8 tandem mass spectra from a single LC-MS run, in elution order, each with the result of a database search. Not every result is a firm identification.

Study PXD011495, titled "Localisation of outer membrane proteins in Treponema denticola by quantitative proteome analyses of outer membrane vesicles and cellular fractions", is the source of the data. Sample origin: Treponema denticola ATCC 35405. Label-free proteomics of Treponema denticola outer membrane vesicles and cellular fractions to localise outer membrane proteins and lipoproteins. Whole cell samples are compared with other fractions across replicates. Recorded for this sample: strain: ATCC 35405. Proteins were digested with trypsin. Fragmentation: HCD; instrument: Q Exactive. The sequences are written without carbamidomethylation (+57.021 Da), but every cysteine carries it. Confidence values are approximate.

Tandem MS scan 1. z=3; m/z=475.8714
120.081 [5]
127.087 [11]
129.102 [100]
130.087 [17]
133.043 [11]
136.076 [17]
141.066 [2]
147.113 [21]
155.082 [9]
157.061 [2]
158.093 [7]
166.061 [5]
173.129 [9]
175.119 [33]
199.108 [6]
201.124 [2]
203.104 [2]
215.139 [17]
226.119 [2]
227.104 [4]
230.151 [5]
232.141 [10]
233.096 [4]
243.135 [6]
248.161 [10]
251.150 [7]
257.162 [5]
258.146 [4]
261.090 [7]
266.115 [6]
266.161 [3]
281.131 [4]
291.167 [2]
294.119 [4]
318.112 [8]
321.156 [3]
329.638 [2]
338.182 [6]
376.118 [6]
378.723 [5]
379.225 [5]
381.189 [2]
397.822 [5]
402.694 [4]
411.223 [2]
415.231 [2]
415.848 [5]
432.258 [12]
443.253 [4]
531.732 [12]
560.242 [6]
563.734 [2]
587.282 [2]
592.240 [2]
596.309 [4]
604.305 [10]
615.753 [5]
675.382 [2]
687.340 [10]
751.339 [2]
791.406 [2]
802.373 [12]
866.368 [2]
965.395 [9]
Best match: IEGPM[Dioxidation]DM[Oxidation]GDREK - probable
Modified residues: dioxidation on M5 and oxidation on M7
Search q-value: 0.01
Annotated peaks:
120.081 [5] <n/a>
127.087 [11] <n/a>
129.102 [100] <y1-H2O>
130.087 [17] <y1-NH3>
133.043 [11] <n/a>
136.076 [17] <n/a>
141.066 [2] <n/a>
147.113 [21] <y1>
155.082 [9] <n/a>
157.061 [2] <n/a>
158.093 [7] <n/a>
166.061 [5] <n/a>
173.129 [9] <n/a>
175.119 [33] <n/a>
199.108 [6] <n/a>
201.124 [2] <n/a>
203.104 [2] <n/a>
215.139 [17] <a2>
226.119 [2] <n/a>
227.104 [4] <n/a>
230.151 [5] <n/a>
232.141 [10] <n/a>
233.096 [4] <n/a>
243.135 [6] <b2>
248.161 [10] <n/a>
251.150 [7] <n/a>
257.162 [5] <n/a>
258.146 [4] <y2-H2O>
261.090 [7] <n/a>
266.115 [6] <n/a>
266.161 [3] <n/a>
281.131 [4] <n/a>
291.167 [2] <n/a>
294.119 [4] <n/a>
318.112 [8] <GPM[Dioxidation] internal>
321.156 [3] <n/a>
329.638 [2] <n/a>
338.182 [6] <n/a>
376.118 [6] <PM[Dioxidation]D internal>
378.723 [5] <n/a>
379.225 [5] <n/a>
381.189 [2] <n/a>
397.822 [5] <n/a>
402.694 [4] <n/a>
411.223 [2] <n/a>
415.231 [2] <y3-NH3>
415.848 [5] <n/a>
432.258 [12] <y3>
443.253 [4] <n/a>
531.732 [12] <y9-CH4SO 2+>
560.242 [6] <b5>
563.734 [2] <y9 2+>
587.282 [2] <y5-NH3>
592.240 [2] <y10 2+>
596.309 [4] <n/a>
604.305 [10] <y5>
615.753 [5] <n/a>
675.382 [2] <n/a>
687.340 [10] <y6-CH4SO>
751.339 [2] <y6>
791.406 [2] <n/a>
802.373 [12] <y7-CH4SO>
866.368 [2] <y7>
965.395 [9] <y8-CH4SO>

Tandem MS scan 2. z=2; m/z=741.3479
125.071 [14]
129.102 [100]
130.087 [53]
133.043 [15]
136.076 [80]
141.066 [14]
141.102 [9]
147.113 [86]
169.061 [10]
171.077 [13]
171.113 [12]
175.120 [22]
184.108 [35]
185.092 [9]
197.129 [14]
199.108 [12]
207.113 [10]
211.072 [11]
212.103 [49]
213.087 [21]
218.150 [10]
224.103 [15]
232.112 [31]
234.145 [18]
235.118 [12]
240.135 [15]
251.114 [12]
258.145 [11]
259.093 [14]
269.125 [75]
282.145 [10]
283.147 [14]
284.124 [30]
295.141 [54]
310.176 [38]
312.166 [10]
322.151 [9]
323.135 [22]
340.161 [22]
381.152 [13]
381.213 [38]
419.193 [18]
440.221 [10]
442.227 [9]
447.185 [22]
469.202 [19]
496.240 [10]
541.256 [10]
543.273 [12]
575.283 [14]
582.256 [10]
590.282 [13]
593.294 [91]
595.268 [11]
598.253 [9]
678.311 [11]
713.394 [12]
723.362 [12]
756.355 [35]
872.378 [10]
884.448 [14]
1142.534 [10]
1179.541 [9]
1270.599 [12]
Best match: [Delta:H(2)C(2)]-ANGAEEKYPDAYK - probable
Modified residues: an acetaldehyde adduct on the N-terminus
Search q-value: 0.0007
Annotated peaks:
125.071 [14] <n/a>
129.102 [100] <y1-H2O>
130.087 [53] <y1-NH3>
133.043 [15] <n/a>
136.076 [80] <imm. Y>
141.066 [14] <n/a>
141.102 [9] <n/a>
147.113 [86] <y1>
169.061 [10] <n/a>
171.077 [13] <n/a>
171.113 [12] <n/a>
175.120 [22] <n/a>
184.108 [35] <a2>
185.092 [9] <PD-CO internal>
197.129 [14] <n/a>
199.108 [12] <n/a>
207.113 [10] <n/a>
211.072 [11] <n/a>
212.103 [49] <b2>
213.087 [21] <PD internal>
218.150 [10] <n/a>
224.103 [15] <n/a>
232.112 [31] <n/a>
234.145 [18] <n/a>
235.118 [12] <n/a>
240.135 [15] <EK-H2O internal>
251.114 [12] <b3-H2O>
258.145 [11] <EK internal>
259.093 [14] <EE internal>
269.125 [75] <b3>
282.145 [10] <n/a>
283.147 [14] <n/a>
284.124 [30] <PDA internal>
295.141 [54] <n/a>
310.176 [38] <y2>
312.166 [10] <a4>
322.151 [9] <b4-H2O>
323.135 [22] <b4-NH3>
340.161 [22] <b4>
381.152 [13] <n/a>
381.213 [38] <y3>
419.193 [18] <n/a>
440.221 [10] <n/a>
442.227 [9] <n/a>
447.185 [22] <YPDA internal>
469.202 [19] <b5>
496.240 [10] <y4>
541.256 [10] <n/a>
543.273 [12] <n/a>
575.283 [14] <y5-H2O>
582.256 [10] <n/a>
590.282 [13] <n/a>
593.294 [91] <y5>
595.268 [11] <n/a>
598.253 [9] <b6>
678.311 [11] <n/a>
713.394 [12] <n/a>
723.362 [12] <n/a>
756.355 [35] <y6>
872.378 [10] <b8-NH3>
884.448 [14] <y7>
1142.534 [10] <y9>
1179.541 [9] <n/a>
1270.599 [12] <y11>

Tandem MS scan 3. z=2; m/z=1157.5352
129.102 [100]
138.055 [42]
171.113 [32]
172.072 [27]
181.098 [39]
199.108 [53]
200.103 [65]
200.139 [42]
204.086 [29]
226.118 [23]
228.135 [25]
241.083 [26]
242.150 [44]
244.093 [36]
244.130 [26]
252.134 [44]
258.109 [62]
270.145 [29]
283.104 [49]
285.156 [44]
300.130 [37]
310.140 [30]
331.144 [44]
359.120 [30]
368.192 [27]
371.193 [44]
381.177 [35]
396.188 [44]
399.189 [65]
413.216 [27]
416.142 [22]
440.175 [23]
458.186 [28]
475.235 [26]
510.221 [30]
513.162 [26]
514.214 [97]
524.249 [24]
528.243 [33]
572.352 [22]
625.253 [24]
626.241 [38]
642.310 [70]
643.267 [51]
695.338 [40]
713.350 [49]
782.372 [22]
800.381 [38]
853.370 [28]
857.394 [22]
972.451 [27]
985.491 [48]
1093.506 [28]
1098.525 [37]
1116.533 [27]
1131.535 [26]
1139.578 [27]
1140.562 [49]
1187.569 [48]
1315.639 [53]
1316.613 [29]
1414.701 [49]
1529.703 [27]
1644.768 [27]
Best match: none found

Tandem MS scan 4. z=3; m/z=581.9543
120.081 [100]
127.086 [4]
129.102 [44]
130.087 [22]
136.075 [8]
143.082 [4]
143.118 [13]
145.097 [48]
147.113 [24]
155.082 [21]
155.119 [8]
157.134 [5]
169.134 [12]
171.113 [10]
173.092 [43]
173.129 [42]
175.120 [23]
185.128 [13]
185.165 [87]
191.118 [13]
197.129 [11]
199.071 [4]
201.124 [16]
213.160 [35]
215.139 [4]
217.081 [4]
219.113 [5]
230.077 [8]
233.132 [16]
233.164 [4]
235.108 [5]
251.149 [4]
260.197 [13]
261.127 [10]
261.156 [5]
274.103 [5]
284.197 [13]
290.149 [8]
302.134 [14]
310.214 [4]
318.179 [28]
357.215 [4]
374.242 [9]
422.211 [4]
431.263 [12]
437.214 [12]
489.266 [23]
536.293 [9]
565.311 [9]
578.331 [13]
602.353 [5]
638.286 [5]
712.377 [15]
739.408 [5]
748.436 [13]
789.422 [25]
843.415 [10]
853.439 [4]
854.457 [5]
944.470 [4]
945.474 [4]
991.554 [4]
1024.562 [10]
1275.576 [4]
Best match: LSPGLSDETMFKFDR picked at isotope +1 - secure
Modified residues: none
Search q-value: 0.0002
Annotated peaks:
120.081 [100] <imm. F>
127.086 [4] <n/a>
129.102 [44] <n/a>
130.087 [22] <n/a>
136.075 [8] <n/a>
143.082 [4] <n/a>
143.118 [13] <n/a>
145.097 [48] <n/a>
147.113 [24] <n/a>
155.082 [21] <n/a>
155.119 [8] <n/a>
157.134 [5] <n/a>
169.134 [12] <n/a>
171.113 [10] <n/a>
173.092 [43] <n/a>
173.129 [42] <a2>
175.120 [23] <y1>
185.128 [13] <n/a>
185.165 [87] <n/a>
191.118 [13] <n/a>
197.129 [11] <n/a>
199.071 [4] <n/a>
201.124 [16] <b2>
213.160 [35] <n/a>
215.139 [4] <n/a>
217.081 [4] <n/a>
219.113 [5] <y3 2+>
230.077 [8] <n/a>
233.132 [16] <n/a>
233.164 [4] <n/a>
235.108 [5] <n/a>
251.149 [4] <n/a>
260.197 [13] <n/a>
261.127 [10] <n/a>
261.156 [5] <n/a>
274.103 [5] <n/a>
284.197 [13] <n/a>
290.149 [8] <y2>
302.134 [14] <n/a>
310.214 [4] <n/a>
318.179 [28] <n/a>
357.215 [4] <n/a>
374.242 [9] <n/a>
422.211 [4] <y6 2+>
431.263 [12] <n/a>
437.214 [12] <y3>
489.266 [23] <n/a>
536.293 [9] <n/a>
565.311 [9] <y4>
578.331 [13] <n/a>
602.353 [5] <n/a>
638.286 [5] <y10 2+>
712.377 [15] <y5>
739.408 [5] <n/a>
748.436 [13] <n/a>
789.422 [25] <n/a>
843.415 [10] <y6>
853.439 [4] <n/a>
854.457 [5] <n/a>
944.470 [4] <y7>
945.474 [4] <y7 13C>
991.554 [4] <n/a>
1024.562 [10] <n/a>
1275.576 [4] <y10>

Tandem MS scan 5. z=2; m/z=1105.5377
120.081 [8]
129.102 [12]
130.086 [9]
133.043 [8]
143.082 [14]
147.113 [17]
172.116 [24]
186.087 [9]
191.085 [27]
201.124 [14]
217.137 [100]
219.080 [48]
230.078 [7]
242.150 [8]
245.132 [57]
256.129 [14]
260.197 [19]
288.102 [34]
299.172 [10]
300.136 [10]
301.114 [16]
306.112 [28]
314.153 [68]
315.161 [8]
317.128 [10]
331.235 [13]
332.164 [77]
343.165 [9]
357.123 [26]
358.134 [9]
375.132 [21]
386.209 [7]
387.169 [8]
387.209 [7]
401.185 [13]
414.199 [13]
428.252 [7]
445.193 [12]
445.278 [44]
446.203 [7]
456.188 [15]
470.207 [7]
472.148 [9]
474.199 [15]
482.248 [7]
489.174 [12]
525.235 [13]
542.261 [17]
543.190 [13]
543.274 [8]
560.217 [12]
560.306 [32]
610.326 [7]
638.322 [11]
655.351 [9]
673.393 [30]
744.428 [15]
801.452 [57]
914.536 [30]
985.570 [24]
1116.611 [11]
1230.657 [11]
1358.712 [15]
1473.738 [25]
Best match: MISMSSVDGANMALGALDNALK picked at isotope +1 - secure
Modified residues: none
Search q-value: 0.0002
Annotated peaks:
120.081 [8] <n/a>
129.102 [12] <y1-H2O>
130.086 [9] <y1-NH3>
133.043 [8] <n/a>
143.082 [14] <n/a>
147.113 [17] <y1>
172.116 [24] <n/a>
186.087 [9] <AN internal>
191.085 [27] <SM-CO internal>
201.124 [14] <IS internal>
217.137 [100] <a2>
219.080 [48] <SM internal>
230.078 [7] <DN internal>
242.150 [8] <ALG internal>
245.132 [57] <b2>
256.129 [14] <n/a>
260.197 [19] <y2>
288.102 [34] <SMS-H2O internal>
299.172 [10] <NAL internal>
300.136 [10] <n/a>
301.114 [16] <DNA internal>
306.112 [28] <SMS internal>
314.153 [68] <b3-H2O>
315.161 [8] <n/a>
317.128 [10] <ANM internal>
331.235 [13] <y3>
332.164 [77] <b3>
343.165 [9] <LDN internal>
357.123 [26] <n/a>
358.134 [9] <DGAN internal>
375.132 [21] <n/a>
386.209 [7] <n/a>
387.169 [8] <n/a>
387.209 [7] <n/a>
401.185 [13] <n/a>
414.199 [13] <ALDN internal>
428.252 [7] <y4-NH3>
445.193 [12] <b4-H2O>
445.278 [44] <y4>
446.203 [7] <n/a>
456.188 [15] <n/a>
470.207 [7] <n/a>
472.148 [9] <n/a>
474.199 [15] <n/a>
482.248 [7] <n/a>
489.174 [12] <n/a>
525.235 [13] <n/a>
542.261 [17] <n/a>
543.190 [13] <n/a>
543.274 [8] <y5-NH3>
560.217 [12] <n/a>
560.306 [32] <y5>
610.326 [7] <n/a>
638.322 [11] <n/a>
655.351 [9] <n/a>
673.393 [30] <y6>
744.428 [15] <y7>
801.452 [57] <y8>
914.536 [30] <y9>
985.570 [24] <y10>
1116.611 [11] <y11>
1230.657 [11] <y12>
1358.712 [15] <y14>
1473.738 [25] <y15>

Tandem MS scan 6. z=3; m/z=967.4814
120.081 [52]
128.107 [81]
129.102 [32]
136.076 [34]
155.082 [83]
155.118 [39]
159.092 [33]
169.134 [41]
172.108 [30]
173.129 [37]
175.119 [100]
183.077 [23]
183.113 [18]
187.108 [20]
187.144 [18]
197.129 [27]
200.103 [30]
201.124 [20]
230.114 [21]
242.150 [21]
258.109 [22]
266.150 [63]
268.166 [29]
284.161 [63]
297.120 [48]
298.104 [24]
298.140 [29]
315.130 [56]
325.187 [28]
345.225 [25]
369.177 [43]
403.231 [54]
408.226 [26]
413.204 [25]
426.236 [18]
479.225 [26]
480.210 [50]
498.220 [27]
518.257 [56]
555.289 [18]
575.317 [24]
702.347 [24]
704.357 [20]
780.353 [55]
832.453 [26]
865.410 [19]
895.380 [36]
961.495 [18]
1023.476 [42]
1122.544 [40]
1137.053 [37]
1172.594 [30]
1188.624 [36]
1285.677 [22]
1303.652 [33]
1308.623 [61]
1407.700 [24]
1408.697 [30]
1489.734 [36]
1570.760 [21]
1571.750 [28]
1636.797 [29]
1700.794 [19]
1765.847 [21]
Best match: QADVTLPGLGTFEYVWVKDFDDLDR picked at isotope +1 - secure
Modified residues: none
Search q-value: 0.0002
Annotated peaks:
120.081 [52] <imm. F>
128.107 [81] <n/a>
129.102 [32] <n/a>
136.076 [34] <imm. Y>
155.082 [83] <n/a>
155.118 [39] <n/a>
159.092 [33] <imm. W>
169.134 [41] <n/a>
172.108 [30] <a2>
173.129 [37] <n/a>
175.119 [100] <y1>
183.077 [23] <b2-NH3>
183.113 [18] <n/a>
187.108 [20] <n/a>
187.144 [18] <n/a>
197.129 [27] <n/a>
200.103 [30] <b2>
201.124 [20] <n/a>
230.114 [21] <n/a>
242.150 [21] <n/a>
258.109 [22] <n/a>
266.150 [63] <n/a>
268.166 [29] <LPG internal>
284.161 [63] <n/a>
297.120 [48] <b3-H2O>
298.104 [24] <b3-NH3>
298.140 [29] <n/a>
315.130 [56] <b3>
325.187 [28] <PGLG internal>
345.225 [25] <n/a>
369.177 [43] <n/a>
403.231 [54] <y3>
408.226 [26] <n/a>
413.204 [25] <n/a>
426.236 [18] <PGLGT internal>
479.225 [26] <n/a>
480.210 [50] <n/a>
498.220 [27] <b5-NH3>
518.257 [56] <y4>
555.289 [18] <n/a>
575.317 [24] <n/a>
702.347 [24] <n/a>
704.357 [20] <y11 2+>
780.353 [55] <y6>
832.453 [26] <n/a>
865.410 [19] <n/a>
895.380 [36] <y7>
961.495 [18] <n/a>
1023.476 [42] <y8>
1122.544 [40] <y9>
1137.053 [37] <n/a>
1172.594 [30] <n/a>
1188.624 [36] <n/a>
1285.677 [22] <n/a>
1303.652 [33] <n/a>
1308.623 [61] <y10>
1407.700 [24] <y11>
1408.697 [30] <y11 13C>
1489.734 [36] <n/a>
1570.760 [21] <y12>
1571.750 [28] <n/a>
1636.797 [29] <n/a>
1700.794 [19] <n/a>
1765.847 [21] <n/a>

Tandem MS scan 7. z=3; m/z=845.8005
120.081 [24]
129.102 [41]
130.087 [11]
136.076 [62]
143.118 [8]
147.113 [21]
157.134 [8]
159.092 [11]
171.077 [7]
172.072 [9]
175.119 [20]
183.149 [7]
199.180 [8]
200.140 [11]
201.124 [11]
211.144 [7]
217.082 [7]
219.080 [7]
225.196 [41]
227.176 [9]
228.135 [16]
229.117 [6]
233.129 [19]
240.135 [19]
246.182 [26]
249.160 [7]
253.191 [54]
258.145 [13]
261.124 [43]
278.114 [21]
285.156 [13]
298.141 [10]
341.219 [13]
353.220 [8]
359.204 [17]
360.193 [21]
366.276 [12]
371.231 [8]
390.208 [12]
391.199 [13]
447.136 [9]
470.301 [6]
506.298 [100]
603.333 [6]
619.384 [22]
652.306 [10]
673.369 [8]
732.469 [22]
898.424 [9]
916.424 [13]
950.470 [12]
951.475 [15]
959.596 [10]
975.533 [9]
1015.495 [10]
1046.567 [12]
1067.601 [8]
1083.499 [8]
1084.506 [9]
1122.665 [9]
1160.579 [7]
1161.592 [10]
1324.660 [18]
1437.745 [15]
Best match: EKLVSEDDVLNGLYNILLPYVK picked at isotope +1 - probable; EKLVSEDDVLN[Deamidated]GLYNILLPYVK - outside chance
A deamidated peptide is hard to tell from a heavier isotope of the unmodified one.
Modified residues: none
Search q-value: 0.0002
Annotated peaks (best match):
120.081 [24] <n/a>
129.102 [41] <y1-H2O>
130.087 [11] <y1-NH3>
136.076 [62] <imm. Y>
143.118 [8] <n/a>
147.113 [21] <y1>
157.134 [8] <n/a>
159.092 [11] <n/a>
171.077 [7] <n/a>
172.072 [9] <n/a>
175.119 [20] <n/a>
183.149 [7] <n/a>
199.180 [8] <n/a>
200.140 [11] <n/a>
201.124 [11] <n/a>
211.144 [7] <n/a>
217.082 [7] <n/a>
219.080 [7] <n/a>
225.196 [41] <n/a>
227.176 [9] <n/a>
228.135 [16] <n/a>
229.117 [6] <n/a>
233.129 [19] <n/a>
240.135 [19] <b2-H2O>
246.182 [26] <y2>
249.160 [7] <n/a>
253.191 [54] <n/a>
258.145 [13] <b2>
261.124 [43] <n/a>
278.114 [21] <n/a>
285.156 [13] <LNG internal>
298.141 [10] <n/a>
341.219 [13] <NIL internal>
353.220 [8] <b3-H2O>
359.204 [17] <n/a>
360.193 [21] <PYV internal>
366.276 [12] <n/a>
371.231 [8] <b3>
390.208 [12] <n/a>
391.199 [13] <LYN internal>
447.136 [9] <SEDD internal>
470.301 [6] <b4>
506.298 [100] <y4>
603.333 [6] <n/a>
619.384 [22] <y5>
652.306 [10] <n/a>
673.369 [8] <n/a>
732.469 [22] <y6>
898.424 [9] <b8-H2O>
916.424 [13] <b8>
950.470 [12] <n/a>
951.475 [15] <n/a>
959.596 [10] <y8>
975.533 [9] <n/a>
1015.495 [10] <b9>
1046.567 [12] <n/a>
1067.601 [8] <n/a>
1083.499 [8] <n/a>
1084.506 [9] <n/a>
1122.665 [9] <y9>
1160.579 [7] <n/a>
1161.592 [10] <n/a>
1324.660 [18] <n/a>
1437.745 [15] <n/a>

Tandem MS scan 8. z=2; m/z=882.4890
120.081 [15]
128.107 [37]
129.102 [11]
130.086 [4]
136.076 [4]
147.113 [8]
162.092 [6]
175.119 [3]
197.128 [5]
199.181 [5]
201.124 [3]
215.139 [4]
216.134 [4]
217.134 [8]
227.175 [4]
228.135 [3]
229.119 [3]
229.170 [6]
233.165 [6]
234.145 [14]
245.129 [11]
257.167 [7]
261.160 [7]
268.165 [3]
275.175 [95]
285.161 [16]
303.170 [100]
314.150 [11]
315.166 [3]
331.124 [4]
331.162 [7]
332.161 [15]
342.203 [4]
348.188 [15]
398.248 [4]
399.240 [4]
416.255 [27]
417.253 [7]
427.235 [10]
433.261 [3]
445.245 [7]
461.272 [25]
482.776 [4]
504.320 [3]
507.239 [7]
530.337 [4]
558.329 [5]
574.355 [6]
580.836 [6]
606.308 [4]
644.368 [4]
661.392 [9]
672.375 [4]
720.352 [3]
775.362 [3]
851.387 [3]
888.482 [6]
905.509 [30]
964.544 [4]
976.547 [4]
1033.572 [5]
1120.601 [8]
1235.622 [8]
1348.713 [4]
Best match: [Acetyl]-LFLLDSGAPFSILNSK - probable
Modified residues: acetylation on the N-terminus
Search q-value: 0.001
Annotated peaks:
120.081 [15] <imm. F>
128.107 [37] <a1>
129.102 [11] <y1-H2O>
130.086 [4] <y1-NH3>
136.076 [4] <n/a>
147.113 [8] <y1>
162.092 [6] <n/a>
175.119 [3] <n/a>
197.128 [5] <n/a>
199.181 [5] <LL-CO internal>
201.124 [3] <SI internal>
215.139 [4] <n/a>
216.134 [4] <y2-H2O>
217.134 [8] <PF-CO internal>
227.175 [4] <LL internal>
228.135 [3] <LN internal>
229.119 [3] <LD internal>
229.170 [6] <n/a>
233.165 [6] <FL-CO internal>
234.145 [14] <y2>
245.129 [11] <PF internal>
257.167 [7] <n/a>
261.160 [7] <FL internal>
268.165 [3] <n/a>
275.175 [95] <a2>
285.161 [16] <b2-H2O>
303.170 [100] <b2>
314.150 [11] <PFS-H2O internal>
315.166 [3] <LNS internal>
331.124 [4] <DSGA internal>
331.162 [7] <y3-NH3>
332.161 [15] <PFS internal>
342.203 [4] <LLD internal>
348.188 [15] <y3>
398.248 [4] <b3-H2O>
399.240 [4] <n/a>
416.255 [27] <b3>
417.253 [7] <n/a>
427.235 [10] <n/a>
433.261 [3] <n/a>
445.245 [7] <PFSI internal>
461.272 [25] <y4>
482.776 [4] <n/a>
504.320 [3] <n/a>
507.239 [7] <n/a>
530.337 [4] <n/a>
558.329 [5] <PFSIL internal>
574.355 [6] <y5>
580.836 [6] <n/a>
606.308 [4] <n/a>
644.368 [4] <b5>
661.392 [9] <y6>
672.375 [4] <PFSILN internal>
720.352 [3] <n/a>
775.362 [3] <n/a>
851.387 [3] <n/a>
888.482 [6] <y8-NH3>
905.509 [30] <y8>
964.544 [4] <n/a>
976.547 [4] <y9>
1033.572 [5] <y10>
1120.601 [8] <y11>
1235.622 [8] <y12>
1348.713 [4] <y13>